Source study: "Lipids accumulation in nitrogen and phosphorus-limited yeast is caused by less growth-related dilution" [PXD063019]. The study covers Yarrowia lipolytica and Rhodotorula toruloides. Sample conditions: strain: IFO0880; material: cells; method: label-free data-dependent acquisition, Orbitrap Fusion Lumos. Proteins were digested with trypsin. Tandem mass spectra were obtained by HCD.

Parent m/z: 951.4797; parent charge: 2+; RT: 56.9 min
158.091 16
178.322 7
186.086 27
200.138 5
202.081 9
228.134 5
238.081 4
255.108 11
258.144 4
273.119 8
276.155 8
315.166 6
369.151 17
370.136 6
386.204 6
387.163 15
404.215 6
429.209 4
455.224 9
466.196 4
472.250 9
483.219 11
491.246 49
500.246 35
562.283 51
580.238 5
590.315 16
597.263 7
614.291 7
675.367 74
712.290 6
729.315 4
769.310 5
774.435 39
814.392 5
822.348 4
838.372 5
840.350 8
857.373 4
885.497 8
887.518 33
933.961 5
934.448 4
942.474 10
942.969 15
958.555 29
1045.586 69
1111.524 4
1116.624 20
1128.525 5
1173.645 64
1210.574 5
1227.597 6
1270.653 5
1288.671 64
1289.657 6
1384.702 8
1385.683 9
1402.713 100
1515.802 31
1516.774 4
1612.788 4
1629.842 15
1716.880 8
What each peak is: 1402.71 is y14, 675.37 is y6, 1045.59 is y10, 1173.65 is y12, 1288.67 is y13, 562.28 is y5, 491.25 is y4, 774.44 is y7, 500.25 is b5, 887.52 is y8, 1515.80 is y15, 958.56 is y9, 186.09 is b2, 1116.62 is y11, 369.15 is b4-18, 158.09 is a2, 942.97 is precursor-17(2+), 387.16 is b4, 1629.84 is y16, 255.11 is b3-18, 483.22 is b5-17, 942.47 is precursor-18(2+), 472.25 is a5, 202.08 is int. SN, 1385.68 is y14-17, 840.35 is b9-17, 273.12 is b3, 1384.70 is y14-18, 1716.88 is y17, 276.16 is y2, 597.26 is b6-17, 614.29 is b6, 404.22 is y3, 315.17 is int. SNL, 386.20 is y3-18, 1227.60 is b13, 370.14 is b4-17, 712.29 is b7-17, 1210.57 is b13-17, 1128.53 is b12, 228.13 is int. NL, 1270.65 is y13-18, 200.14 is int. NL-28, 769.31 is b8-17, 729.32 is b7, 857.37 is b9, 429.21 is int. SNLN, 258.14 is y2-18
Best hit: NASNLNDGASALVLASQEK
Conf.: 0.99
Also possible: -
Theoretical neutral mass: 1900.9490 Da
Precursor error: -2.2 ppm
Explained intensity: 91%
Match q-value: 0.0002
Peptide ends: one end was not made by the enzyme